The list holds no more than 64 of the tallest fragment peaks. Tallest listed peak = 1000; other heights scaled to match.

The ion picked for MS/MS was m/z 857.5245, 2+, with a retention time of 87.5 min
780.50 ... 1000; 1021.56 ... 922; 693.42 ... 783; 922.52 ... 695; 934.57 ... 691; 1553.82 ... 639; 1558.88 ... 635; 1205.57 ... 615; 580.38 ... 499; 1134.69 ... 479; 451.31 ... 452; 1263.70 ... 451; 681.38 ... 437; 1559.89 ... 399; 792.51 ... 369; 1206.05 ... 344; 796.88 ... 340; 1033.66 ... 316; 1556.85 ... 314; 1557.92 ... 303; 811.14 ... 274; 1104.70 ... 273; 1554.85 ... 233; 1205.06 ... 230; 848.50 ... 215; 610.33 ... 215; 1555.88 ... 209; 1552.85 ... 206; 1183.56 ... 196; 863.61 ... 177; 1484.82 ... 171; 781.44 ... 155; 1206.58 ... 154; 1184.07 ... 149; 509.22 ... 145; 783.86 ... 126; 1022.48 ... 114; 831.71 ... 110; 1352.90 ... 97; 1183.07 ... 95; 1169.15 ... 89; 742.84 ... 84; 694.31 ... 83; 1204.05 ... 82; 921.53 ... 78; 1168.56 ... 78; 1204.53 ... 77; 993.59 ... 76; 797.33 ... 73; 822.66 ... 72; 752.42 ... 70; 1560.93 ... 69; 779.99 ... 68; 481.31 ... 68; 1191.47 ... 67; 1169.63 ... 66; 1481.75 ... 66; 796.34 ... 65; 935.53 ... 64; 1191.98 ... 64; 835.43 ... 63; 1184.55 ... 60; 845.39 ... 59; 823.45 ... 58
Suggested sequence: (tmtpro)-GFTAVAAVIEK(tmtpro)
Posterior probability: 99%
Other candidates: none in contention
Chemical formula: C67[13C]14H134N14[15N]4O21
Mass error: +1.3 ppm
Bonds covered: 10 of 10
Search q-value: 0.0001
Source protein: Phosphoenolpyruvate-dihydroxyacetone phosphotransferase, ADP-binding subunit DhaL (KY5_0812, A0A291Q251)
Location: 44-54
Organism: Streptomyces formicae
Observed mass: 1713.034 Da
Annotation:
mz,ion
780.50,b5
1021.56,b8
693.42,y3
922.52,b7
934.57,y6
1205.57,y9
580.38,y2
1134.69,b9
451.31,y1
1263.70,b10
681.38,b4
792.51,y4
1033.66,y7
1104.70,y8
848.50,precursor-H2O^2
610.33,b3
863.61,y5
781.44,b5 iso1
509.22,b2
1022.48,b8 iso1
1352.90,y10
694.31,y3 iso1
993.59,a8
752.42,a5
481.31,a2
935.53,y6 iso1
845.39,y5-H2O

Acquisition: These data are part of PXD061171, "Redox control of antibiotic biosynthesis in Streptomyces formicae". Source species: Streptomyces formicae. Recorded for this sample: material: whole-cell biomass; medium: SFM agar; time: 5 days growth. Cleavage enzyme: trypsin. Instrument: Orbitrap Eclipse; fragmentation: CID. Fragment tolerance: 0.5 m/z.